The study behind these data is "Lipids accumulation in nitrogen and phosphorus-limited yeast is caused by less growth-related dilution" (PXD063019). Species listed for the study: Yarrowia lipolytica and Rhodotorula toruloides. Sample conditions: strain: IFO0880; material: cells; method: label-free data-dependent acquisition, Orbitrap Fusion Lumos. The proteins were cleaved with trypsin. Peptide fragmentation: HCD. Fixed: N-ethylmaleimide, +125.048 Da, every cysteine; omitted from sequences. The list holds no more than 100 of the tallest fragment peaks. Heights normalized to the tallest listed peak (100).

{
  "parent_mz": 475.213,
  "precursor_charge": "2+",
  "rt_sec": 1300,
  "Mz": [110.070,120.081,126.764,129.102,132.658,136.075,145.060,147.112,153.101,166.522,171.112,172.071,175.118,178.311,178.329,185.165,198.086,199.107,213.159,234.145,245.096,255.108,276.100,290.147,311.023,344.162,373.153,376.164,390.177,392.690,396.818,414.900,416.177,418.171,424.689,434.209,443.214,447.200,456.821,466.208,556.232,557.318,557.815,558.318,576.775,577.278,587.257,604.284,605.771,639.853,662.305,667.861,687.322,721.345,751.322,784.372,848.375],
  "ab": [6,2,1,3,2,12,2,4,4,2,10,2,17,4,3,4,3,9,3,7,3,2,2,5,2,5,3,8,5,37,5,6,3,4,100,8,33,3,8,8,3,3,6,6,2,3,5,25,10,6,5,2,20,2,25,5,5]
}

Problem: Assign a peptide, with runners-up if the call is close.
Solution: TPM(ox)QWDR
Certainty: high, 95%
Competing matches: n/a

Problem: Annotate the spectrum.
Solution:
171.112,a2
175.118,y1
199.107,b2
245.096,internal PM(ox)
276.100,internal M(ox)Q
290.147,y2
344.162,y5-CH4SO++
373.153,internal PM(ox)Q
376.164,y5++
392.690,y6-CH4SO++
416.177,y6-NH3++
424.689,y6++
443.214,precursor-CH4SO++
466.208,precursor-H2O++
587.257,y4-NH3
604.284,y4
687.322,y5-CH4SO
751.322,y5
784.372,y6-CH4SO
848.375,y6

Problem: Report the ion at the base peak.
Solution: Ion: y6++. m/z: 424.689. Corresponds to the last 6 residues (PMQWDR), charge 2+.

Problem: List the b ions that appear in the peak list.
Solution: b2.

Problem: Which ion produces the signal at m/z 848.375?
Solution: At m/z 848.375: y6, corresponding to the last 6 residues (PMQWDR), charge 1+.